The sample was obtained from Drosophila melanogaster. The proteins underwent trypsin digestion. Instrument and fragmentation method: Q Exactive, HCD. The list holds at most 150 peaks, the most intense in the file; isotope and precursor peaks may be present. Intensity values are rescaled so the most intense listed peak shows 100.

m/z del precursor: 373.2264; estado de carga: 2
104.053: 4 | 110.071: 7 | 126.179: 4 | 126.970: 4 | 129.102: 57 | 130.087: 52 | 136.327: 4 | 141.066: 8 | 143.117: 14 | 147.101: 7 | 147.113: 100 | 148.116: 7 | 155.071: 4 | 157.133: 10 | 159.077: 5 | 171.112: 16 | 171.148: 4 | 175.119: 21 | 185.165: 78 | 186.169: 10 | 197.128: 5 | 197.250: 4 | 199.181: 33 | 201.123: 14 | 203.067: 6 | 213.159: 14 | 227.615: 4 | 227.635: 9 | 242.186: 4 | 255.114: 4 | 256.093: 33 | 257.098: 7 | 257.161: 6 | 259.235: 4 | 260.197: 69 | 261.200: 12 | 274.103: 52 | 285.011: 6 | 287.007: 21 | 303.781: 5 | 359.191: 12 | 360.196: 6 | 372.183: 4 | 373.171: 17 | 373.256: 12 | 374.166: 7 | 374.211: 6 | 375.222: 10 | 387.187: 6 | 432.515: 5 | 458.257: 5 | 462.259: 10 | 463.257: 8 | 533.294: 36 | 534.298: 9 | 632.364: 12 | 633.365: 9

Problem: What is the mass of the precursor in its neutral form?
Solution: 744.438 Da, from (m/z − 1.00728) × 2.

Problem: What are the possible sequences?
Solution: {"IVASDIK": "99%"}

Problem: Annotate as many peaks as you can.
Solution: y1 +K at 147.113; y2 +I at 260.197; y3 +D at 375.222; y4 +S at 462.259; y5 +A at 533.294; y6 +V at 632.364; b2 +IV at 213.159; y1-H2O at 129.102; y1-NH3 at 130.087; y2-H2O at 242.186; a2 at 185.165; AS-H2O internal at 141.066; VA-CO internal at 143.117; AS internal at 159.077; VA internal at 171.112; SD internal at 203.067; ASD-H2O internal at 256.093; ASD internal at 274.103; VASD internal at 373.171; ASDI internal at 387.187; y1 M+1 at 148.116; a2 M+1 at 186.169; ASD-H2O internal M+1 at 257.098; y2 M+1 at 261.200; y5 M+1 at 534.298; y6 M+1 at 633.365